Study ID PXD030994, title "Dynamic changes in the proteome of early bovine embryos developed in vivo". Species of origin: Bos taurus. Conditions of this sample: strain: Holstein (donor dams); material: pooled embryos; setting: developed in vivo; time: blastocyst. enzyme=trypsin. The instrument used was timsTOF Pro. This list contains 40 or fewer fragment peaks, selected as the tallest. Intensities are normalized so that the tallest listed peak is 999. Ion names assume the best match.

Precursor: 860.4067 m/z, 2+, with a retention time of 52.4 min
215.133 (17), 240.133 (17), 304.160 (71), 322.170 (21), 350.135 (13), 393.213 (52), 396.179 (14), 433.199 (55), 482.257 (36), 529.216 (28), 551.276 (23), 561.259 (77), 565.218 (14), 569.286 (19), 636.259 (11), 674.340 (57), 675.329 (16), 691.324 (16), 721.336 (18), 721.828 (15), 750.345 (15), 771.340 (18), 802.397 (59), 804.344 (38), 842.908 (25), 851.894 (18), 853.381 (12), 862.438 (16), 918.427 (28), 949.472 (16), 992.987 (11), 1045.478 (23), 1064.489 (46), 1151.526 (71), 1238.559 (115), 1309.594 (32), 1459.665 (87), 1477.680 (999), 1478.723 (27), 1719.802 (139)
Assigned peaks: [(1477.680, "y(13)+"), (1719.802, "prec+"), (1238.559, "y(10)+"), (1459.665, "y(13)-H2O+"), (561.259, "y(4)+"), (1151.526, "y(9)+"), (304.160, "y(2)+"), (802.397, "y(6)+"), (674.340, "y(5)+"), (433.199, "y(3)+"), (393.213, "b(4)-H2O+"), (1064.489, "y(8)+"), (482.257, "b(5)+"), (1309.594, "y(11)+"), (918.427, "b(9)+"), (551.276, "b(6)-H2O+"), (322.170, "b(3)-H2O+"), (569.286, "b(6)+"), (771.340, "b(8)+"), (851.894, "prec-NH3++"), (240.133, "internal-PAA"), (949.472, "y(7)+"), (350.135, "internal-SDF")]
Sequence: ELPAASSDFQLQEER
How sure: very strong
Calculated mass: 1718.8111 Da; Cleavages seen: 11 of 14; Protein match: A-kinase anchoring protein 12 (AKAP12, A0A3Q1MSB2); Location: 1185-1199; Order taken from the database: E1-L2, P3-A4, E14-R15